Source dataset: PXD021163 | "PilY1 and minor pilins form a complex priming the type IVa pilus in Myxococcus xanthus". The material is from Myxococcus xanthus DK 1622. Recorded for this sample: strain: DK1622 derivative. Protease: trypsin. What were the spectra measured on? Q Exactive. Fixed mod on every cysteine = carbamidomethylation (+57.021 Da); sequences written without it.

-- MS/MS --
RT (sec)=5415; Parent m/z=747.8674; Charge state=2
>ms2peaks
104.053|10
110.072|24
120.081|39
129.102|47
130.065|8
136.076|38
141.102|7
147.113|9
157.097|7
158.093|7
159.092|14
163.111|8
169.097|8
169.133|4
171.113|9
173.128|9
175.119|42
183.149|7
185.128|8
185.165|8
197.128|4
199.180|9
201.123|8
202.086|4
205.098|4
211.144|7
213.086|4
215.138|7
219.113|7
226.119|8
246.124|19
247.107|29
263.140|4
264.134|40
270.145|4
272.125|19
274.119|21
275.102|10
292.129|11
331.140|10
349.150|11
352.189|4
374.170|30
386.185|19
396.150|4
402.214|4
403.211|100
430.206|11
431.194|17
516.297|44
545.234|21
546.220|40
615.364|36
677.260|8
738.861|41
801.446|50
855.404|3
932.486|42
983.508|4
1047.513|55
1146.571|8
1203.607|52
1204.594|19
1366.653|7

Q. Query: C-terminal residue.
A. Arginine, i.e. R.

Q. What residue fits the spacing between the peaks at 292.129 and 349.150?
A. A residue mass of 57.021, that of glycine (G), matches the observed gap of 57.021.

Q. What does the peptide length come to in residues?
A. 12 amino acid residues.

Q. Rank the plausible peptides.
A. QYGVDMWVIPMR
ID confidence: near certain, 99%

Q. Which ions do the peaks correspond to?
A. 403.211: y3+; 1047.513: y8+; 1203.607: y10+; 801.446: y6+; 129.102: GV-CO internal; 516.297: y4+; 175.119: y1+; 932.486: y7+; 738.861: prec-H2O++; 546.220: b5-NH3+; 264.134: a2+; 136.076: Imm-Y; 615.364: y5+; 545.234: b5-H2O+; 274.119: b2-H2O+; 386.185: y3-NH3+; 272.125: GVD internal; 431.194: b4-NH3+; 159.092: Imm-W; 349.150: b3+; 292.129: b2+; 430.206: b4-H2O+; 275.102: b2-NH3+; 104.053: Imm-M; 331.140: b3-H2O+; 1146.571: y9+; 677.260: b6-NH3+; 211.144: IP internal; 183.149: IP-CO internal; 158.093: y1-NH3+; 1366.653: y11+; 157.097: GV internal

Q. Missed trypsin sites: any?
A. Missed cleavages: none.

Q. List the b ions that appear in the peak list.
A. b2 and b3.

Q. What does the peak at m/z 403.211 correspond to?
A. For m/z 403.211, the assignment is y3+: the last 3 residues (PMR), charge 1+.

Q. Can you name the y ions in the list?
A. y1, y3, y4, y5, y6, y7, y8, y9, y10 and y11.